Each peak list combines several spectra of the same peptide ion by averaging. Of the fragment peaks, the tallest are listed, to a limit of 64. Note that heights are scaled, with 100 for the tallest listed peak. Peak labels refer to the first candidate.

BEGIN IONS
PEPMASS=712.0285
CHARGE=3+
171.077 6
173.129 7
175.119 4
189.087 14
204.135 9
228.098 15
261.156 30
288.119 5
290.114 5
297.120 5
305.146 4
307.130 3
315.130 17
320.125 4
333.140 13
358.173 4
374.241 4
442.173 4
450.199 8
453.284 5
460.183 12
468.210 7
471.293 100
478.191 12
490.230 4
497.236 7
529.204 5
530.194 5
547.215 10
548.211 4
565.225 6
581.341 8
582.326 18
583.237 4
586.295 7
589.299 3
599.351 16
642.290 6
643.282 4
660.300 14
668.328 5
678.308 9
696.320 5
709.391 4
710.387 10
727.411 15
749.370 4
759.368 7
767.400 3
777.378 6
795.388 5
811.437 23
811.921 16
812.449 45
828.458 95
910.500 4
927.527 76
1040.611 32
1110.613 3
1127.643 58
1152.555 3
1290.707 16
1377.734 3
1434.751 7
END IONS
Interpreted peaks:
m/z 204.135: y2
m/z 261.156: y3
m/z 374.241: y4
m/z 471.293: y5
m/z 599.351: y6
m/z 727.411: y7
m/z 828.458: y8
m/z 927.527: y9
m/z 1040.611: y10
m/z 1127.643: y11
m/z 1290.707: y12
m/z 1377.734: y13
m/z 1434.751: y14
m/z 811.921: y16^2
m/z 582.326: y6-NH3
m/z 710.387: y7-NH3
m/z 811.437: y8-NH3
m/z 910.500: y9-NH3
m/z 1110.613: y11-NH3
m/z 759.368: b14-H2O^2
m/z 171.077: internal ST-H2O
m/z 189.087: internal ST
m/z 333.140: internal STGS
m/z 358.173: internal TQQ
Sequence: M[+15.9949]HARSTGSYSLVTQQPLGGK - fairly high, 95%
Chemical formula: C90H148N28O30S | Protein: DNA-directed RNA polymerase subunit beta (rpoB, P0A8V2) | Location: 1243-1262 | Species: Escherichia coli

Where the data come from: Origin (species): Escherichia coli. Fragmentation by HCD.